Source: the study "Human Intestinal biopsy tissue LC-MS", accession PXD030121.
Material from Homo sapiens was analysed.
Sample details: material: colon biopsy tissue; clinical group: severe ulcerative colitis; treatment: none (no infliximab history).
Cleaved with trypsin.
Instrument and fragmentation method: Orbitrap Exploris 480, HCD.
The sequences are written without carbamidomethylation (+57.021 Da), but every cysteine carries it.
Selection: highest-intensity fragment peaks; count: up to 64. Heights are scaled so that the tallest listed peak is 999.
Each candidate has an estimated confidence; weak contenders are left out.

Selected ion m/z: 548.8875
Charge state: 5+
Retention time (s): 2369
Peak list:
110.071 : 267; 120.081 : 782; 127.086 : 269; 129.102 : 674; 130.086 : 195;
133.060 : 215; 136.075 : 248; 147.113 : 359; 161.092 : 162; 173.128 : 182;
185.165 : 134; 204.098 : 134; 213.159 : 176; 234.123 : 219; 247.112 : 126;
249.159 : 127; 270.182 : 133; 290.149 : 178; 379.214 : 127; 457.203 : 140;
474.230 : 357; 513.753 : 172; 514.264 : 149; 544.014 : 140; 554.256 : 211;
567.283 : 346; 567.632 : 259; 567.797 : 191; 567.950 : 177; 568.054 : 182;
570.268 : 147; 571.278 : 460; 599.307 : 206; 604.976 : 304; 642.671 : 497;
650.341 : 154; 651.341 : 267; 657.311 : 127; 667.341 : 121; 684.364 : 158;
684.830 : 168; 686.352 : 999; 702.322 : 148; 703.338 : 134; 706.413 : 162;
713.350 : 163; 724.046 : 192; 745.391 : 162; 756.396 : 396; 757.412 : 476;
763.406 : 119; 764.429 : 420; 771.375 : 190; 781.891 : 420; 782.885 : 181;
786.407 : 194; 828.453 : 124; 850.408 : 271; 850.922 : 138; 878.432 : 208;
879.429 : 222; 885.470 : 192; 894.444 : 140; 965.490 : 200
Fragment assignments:
110.071: imm. H
129.102: y1-H2O
130.086: y1-NH3
147.113: y1
161.092: a2
457.203: b4-NH3
474.230: b4
554.256: b5-NH3
567.283: y14+++
571.278: b5
599.307: y10++
604.976: y15+++
642.671: y16+++
667.341: b6-NH3
684.364: b6
686.352: y17+++
724.046: y18+++
756.396: y19+++
763.406: b13-H2O++
781.891: y13++
Matches:
- TSNK[Carbamyl]PLMIIHHLDECPHSQALKK: 35%